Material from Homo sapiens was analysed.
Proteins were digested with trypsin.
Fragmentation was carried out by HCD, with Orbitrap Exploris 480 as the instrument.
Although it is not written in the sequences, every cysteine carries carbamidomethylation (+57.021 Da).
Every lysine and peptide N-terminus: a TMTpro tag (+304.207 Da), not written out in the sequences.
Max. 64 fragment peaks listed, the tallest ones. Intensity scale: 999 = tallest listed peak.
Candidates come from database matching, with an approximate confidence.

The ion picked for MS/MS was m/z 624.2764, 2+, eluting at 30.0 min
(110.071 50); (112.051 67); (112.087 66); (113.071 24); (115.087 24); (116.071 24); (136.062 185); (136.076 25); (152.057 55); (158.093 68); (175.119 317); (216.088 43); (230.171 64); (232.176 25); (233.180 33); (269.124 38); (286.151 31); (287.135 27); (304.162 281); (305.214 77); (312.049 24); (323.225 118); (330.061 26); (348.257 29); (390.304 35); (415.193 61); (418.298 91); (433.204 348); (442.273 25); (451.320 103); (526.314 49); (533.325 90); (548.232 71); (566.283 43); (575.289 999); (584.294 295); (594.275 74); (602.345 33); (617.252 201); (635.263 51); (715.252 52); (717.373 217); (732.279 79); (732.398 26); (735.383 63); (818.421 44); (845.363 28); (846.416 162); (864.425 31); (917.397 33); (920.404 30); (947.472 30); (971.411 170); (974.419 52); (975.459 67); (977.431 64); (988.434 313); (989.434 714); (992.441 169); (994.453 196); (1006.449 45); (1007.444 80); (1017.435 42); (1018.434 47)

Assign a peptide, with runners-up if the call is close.
LDS(ph)DEER (very high)

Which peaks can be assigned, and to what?
R-17 immonium = 112.087; y1-17 = 158.093; y1 = 175.119; y2-18 = 286.151; y2-17 = 287.135; y2 = 304.162; whole tag = 305.214; a1 = 390.304; y3-18 = 415.193; b1 = 418.298; y3 = 433.204; b2 = 533.325; y4 = 548.232; parent-98(2+) = 575.289; b3-98 = 602.345; y5-98 = 617.252; b4-98 = 717.373; y6-98 = 732.279; b5-98 = 846.416; b6-98 = 975.459

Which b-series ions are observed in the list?
b1 and b2.

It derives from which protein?
Transmembrane protein 87A (TMEM87A, Q8NBN3), residues 538 to 544; number of other genes with the same peptide: 1.

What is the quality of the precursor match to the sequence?
The m/z should be 624.2774 in theory, so the error is -1.7 ppm.

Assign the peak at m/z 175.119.
m/z: 175.119 | Ion: y1 | Description: the last residue (R), charge 1+